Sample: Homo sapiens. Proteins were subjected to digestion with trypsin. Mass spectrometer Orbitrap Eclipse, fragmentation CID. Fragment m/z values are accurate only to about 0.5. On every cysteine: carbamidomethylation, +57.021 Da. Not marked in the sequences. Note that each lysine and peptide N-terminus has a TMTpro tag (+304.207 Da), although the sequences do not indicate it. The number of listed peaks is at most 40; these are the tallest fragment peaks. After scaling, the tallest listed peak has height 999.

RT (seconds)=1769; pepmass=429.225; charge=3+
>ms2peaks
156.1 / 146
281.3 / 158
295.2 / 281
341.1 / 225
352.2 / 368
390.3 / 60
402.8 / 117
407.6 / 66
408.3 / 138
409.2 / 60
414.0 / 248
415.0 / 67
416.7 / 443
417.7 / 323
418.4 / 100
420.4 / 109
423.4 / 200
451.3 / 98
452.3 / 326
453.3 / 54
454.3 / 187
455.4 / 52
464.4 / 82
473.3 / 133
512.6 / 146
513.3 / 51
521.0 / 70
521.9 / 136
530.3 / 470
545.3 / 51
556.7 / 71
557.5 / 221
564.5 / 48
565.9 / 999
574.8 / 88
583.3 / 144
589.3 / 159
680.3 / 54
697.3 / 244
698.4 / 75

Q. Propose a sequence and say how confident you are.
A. FHNELNAH
P(correct): 99%
Alternatives: none in contention

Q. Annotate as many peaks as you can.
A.
156.1,y1+
295.2,b2++
341.1,y3+
352.2,b3++
416.7,b4++
423.4,p-H2O+++
452.3,b1+
453.3,b1+ 13C
454.3,y4+
455.4,y4+ 13C
464.4,b5-H2O++
473.3,b5++
530.3,b6++
565.9,b7++
583.3,y5+
589.3,b2+
680.3,y6-NH3+
697.3,y6+
698.4,y6+ 13C